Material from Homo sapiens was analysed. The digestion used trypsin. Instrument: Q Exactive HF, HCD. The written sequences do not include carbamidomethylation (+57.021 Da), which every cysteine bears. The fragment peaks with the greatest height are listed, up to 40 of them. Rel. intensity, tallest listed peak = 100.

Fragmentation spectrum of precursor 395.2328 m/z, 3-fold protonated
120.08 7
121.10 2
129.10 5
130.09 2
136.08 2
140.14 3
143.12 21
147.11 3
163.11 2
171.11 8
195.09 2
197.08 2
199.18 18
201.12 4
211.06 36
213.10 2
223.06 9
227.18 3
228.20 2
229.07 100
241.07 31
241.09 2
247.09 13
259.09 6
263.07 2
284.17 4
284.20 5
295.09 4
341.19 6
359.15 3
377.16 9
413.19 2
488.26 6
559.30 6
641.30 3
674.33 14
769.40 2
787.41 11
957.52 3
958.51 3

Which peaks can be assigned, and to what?
120.08  imm(F)
129.10  y1-H2O
130.09  y1-NH3
147.11  y1
199.18  a2
227.18  b2
284.17  y2
284.20  b3
341.19  y3
413.19  internal AFGH
488.26  y4
559.30  y5
674.33  y6
769.40  y7-H2O
787.41  y7
957.52  y9

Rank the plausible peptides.
IIGLLDAFGHK
Certainty: 99%